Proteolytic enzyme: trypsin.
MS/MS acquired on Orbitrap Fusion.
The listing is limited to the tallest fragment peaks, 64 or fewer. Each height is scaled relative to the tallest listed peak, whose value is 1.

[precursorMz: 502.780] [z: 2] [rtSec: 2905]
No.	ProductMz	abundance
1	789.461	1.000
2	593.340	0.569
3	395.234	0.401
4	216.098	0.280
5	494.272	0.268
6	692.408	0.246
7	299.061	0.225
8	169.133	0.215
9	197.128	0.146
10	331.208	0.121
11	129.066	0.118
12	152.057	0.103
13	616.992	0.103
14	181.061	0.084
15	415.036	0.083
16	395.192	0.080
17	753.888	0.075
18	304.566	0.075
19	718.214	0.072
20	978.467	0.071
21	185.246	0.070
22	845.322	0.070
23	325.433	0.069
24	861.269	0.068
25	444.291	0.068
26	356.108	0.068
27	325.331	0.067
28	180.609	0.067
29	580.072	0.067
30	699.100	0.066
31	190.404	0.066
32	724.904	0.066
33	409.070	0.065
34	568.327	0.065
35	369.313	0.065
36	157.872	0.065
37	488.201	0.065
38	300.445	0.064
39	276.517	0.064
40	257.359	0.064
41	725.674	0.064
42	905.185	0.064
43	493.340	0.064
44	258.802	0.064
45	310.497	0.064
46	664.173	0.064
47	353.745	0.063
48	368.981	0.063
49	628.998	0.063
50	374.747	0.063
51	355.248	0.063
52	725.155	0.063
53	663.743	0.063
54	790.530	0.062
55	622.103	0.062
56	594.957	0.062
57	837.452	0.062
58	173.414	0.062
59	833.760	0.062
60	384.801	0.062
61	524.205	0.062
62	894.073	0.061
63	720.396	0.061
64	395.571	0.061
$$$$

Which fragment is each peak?
331.208 y(3) +GVR
494.272 y(4) +Y
593.340 y(5) +V
692.408 y(6) +V
789.461 y(7) +P
395.234 y(7)²⁺
216.098 b(2) +TN
395.192 b(4)-NH3
169.133 int. PV-CO
197.128 int. PV

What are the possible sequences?
TNPVVYGVR, confident, 99%

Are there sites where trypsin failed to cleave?
Zero missed sites.

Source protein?
Pyrroline-5-carboxylate reductase catalytic N-terminal domain-containing protein (CHLRE_14g631600v5, A8IUR7), residues 24 to 32.

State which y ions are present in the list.
y3, y4, y5, y6 and y7.